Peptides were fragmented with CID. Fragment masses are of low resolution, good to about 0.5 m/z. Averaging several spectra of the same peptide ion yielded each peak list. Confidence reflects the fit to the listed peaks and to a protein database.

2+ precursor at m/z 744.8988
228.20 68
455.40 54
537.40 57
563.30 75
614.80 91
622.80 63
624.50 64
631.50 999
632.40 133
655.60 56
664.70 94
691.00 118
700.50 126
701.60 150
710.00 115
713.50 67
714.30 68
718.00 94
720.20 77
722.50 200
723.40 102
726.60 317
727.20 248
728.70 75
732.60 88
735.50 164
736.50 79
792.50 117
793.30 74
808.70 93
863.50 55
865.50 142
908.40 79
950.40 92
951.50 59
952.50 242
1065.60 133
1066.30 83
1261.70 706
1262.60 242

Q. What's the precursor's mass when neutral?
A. It is 1487.783 Da, since (m/z − 1.00728) × 2 gives that value.

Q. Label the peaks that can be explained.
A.
  563.30 y5
  865.50 y9
  952.50 y10
  1065.60 y11
  1261.70 y13
  631.50 y13 2+
  228.20 b2
  537.40 b5
  624.50 b6
  908.40 b10-H2O
  1262.60 y13 isotope

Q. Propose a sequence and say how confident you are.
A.
1. VQPVLSGGSTSITDK: 99%

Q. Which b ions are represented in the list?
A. b2, b5 and b6.

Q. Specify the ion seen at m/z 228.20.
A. Identity of m/z 228.20: b2 - the first 2 residues (VQ), charge 1+.